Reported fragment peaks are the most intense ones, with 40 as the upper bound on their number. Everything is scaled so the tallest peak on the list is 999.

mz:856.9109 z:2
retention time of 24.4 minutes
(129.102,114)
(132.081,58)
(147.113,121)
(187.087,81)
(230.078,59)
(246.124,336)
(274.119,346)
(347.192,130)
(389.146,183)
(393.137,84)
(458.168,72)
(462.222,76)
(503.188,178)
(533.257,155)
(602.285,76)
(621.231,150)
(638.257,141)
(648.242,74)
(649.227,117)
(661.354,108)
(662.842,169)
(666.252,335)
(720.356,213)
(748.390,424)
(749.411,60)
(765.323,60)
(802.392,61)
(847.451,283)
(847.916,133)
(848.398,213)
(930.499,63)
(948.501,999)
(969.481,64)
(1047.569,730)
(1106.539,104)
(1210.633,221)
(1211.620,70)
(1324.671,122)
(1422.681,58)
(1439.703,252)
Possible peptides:
1) SWDNYVTVSKADAEK	0.99
Chemical formula: C75H113N19O27; Calculated mass: 1711.8053 Da; Error: +1.1 ppm; Share of listed intensity explained: 85%; Bond coverage: 12 of 14; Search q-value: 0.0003; Species: Cellulophaga lytica; Neutral mass: 1711.807 Da; Peptide ends: one end was not made by the enzyme
Interpreted peaks: y9 (948.501), y10 (1047.569), y7 (748.390), b2 (274.119), a2 (246.124), b5 (666.252), y8 (847.451), y13 (1439.703), y11 (1210.633), y13++ (720.356), parent-NH3++ (848.398), b3 (389.146), b4 (503.188), y12++ (662.842), y5 (533.257), a5 (638.257), y3 (347.192), y12 (1324.671), y1 (147.113), b5-NH3 (649.227), y1-H2O (129.102), y6 (661.354), y4 (462.222), b5-H2O (648.242), b6 (765.323), DN internal (230.078), y13-NH3 (1422.681)

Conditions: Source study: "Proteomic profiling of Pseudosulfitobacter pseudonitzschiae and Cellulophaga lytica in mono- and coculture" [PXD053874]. The study's record names Cellulophaga lytica and Pseudosulfitobacter pseudonitzschiae. Recorded for this sample: material: cells from agar colonies; medium: RMAR agar (1.2% agar). Proteolysis: trypsin. Mass spectrometer Orbitrap Exploris 480, fragmentation HCD.